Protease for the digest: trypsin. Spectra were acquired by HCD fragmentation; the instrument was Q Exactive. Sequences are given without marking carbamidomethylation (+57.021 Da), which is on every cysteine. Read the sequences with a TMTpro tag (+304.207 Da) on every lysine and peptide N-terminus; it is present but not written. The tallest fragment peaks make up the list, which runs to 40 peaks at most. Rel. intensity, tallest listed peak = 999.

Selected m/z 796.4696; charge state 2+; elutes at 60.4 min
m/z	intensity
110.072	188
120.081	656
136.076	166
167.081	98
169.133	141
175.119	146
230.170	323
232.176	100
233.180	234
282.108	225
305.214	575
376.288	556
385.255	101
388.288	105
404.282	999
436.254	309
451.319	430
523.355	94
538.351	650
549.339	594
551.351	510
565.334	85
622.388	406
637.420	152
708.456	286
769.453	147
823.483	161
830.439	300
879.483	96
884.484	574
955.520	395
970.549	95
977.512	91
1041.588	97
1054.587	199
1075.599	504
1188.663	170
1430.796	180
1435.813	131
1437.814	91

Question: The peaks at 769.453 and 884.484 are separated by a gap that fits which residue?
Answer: The match is aspartate (D): gap 115.031, residue mass 115.027.

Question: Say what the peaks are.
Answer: 451.319 -> y1 +K, 538.351 -> y2 +S, 637.420 -> y3 +V, 708.456 -> y4 +A, 823.483 -> y5 +D, 970.549 -> y6 +F, 1041.588 -> y7 +A, 1188.663 -> y8 +F, 404.282 -> b1 +V, 551.351 -> b2 +F, 622.388 -> b3 +A, 769.453 -> b4 +F, 884.484 -> b5 +D, 955.520 -> b6 +A, 1054.587 -> b7 +V, 376.288 -> a1, 523.355 -> a2, 120.081 -> Imm-F, 305.214 -> whole tag

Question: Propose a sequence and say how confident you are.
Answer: VFAFDAVSK (confidence 99%)

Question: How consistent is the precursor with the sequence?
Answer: Expected m/z 796.4706; deviation -1.3 ppm.

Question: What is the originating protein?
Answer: Probable E3 ubiquitin-protein ligase IRF2BPL (IRF2BPL, Q9H1B7), residues 402 to 410.

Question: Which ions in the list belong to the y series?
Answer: y1, y2, y3, y4, y5, y6, y7 and y8.